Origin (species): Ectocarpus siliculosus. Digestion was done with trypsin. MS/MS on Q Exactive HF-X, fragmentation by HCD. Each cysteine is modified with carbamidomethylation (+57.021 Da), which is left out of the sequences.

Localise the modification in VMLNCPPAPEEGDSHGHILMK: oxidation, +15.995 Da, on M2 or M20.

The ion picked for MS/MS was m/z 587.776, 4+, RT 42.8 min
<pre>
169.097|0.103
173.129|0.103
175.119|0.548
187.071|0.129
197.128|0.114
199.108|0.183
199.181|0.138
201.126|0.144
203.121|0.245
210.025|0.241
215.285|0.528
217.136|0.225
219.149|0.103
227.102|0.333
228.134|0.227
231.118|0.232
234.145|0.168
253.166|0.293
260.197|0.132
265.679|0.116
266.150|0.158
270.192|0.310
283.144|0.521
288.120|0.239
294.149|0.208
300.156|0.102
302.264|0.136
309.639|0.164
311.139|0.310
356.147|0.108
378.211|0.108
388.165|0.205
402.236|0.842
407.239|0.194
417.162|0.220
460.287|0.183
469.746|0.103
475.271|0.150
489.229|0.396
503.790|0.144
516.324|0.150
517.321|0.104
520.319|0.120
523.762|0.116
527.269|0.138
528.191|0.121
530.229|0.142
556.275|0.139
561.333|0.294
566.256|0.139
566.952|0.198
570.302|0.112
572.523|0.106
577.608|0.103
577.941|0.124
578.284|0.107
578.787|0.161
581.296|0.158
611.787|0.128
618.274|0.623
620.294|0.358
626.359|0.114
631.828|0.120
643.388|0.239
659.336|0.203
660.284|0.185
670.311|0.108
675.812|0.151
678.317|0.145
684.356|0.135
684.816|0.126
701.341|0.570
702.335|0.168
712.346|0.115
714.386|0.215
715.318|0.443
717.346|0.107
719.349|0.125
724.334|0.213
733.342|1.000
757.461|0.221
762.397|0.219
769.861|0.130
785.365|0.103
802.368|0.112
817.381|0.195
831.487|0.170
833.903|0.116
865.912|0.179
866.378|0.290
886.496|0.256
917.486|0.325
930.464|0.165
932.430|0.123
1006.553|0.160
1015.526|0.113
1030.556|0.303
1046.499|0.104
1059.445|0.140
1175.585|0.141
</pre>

Ion(s) b5 at 618.274, b6 at 715.318 and y13^2 at 733.342: match for M20, no match for M2. Answer: M20 (VMLNCPPAPEEGDSHGHILM(ox)K).

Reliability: firm
Annotated peaks:
| m/z | ion |
|---|---|
| 294.149 | y2 |
| 407.239 | y3 |
| 520.319 | y4 |
| 714.386 | y6 |
| 469.746 | y8^2 |
| 527.269 | y9^2 |
| 620.294 | y11^2 |
| 684.816 | y12^2 |
| 733.342 | y13^2 |
| 489.229 | y13^3 |
| 817.381 | y15^2 |
| 865.912 | y16^2 |
| 577.608 | y16^3 |
| 231.118 | b2 |
| 618.274 | b5 |
| 715.318 | b6 |
| 1175.585 | y11-CH4SO |
| 611.787 | y11-NH3^2 |
| 675.812 | y12-H2O^2 |
| 701.341 | y13-CH4SO^2 |
| 724.334 | y13-H2O^2 |
| 866.378 | b8-NH3 |
| 203.121 | a2 |
| 266.150 | internal-PPA |
| 356.147 | internal-PEE |
| 388.165 | internal-LNC |
| 528.191 | internal-PEEGD |
| 577.941 | y16^3+i |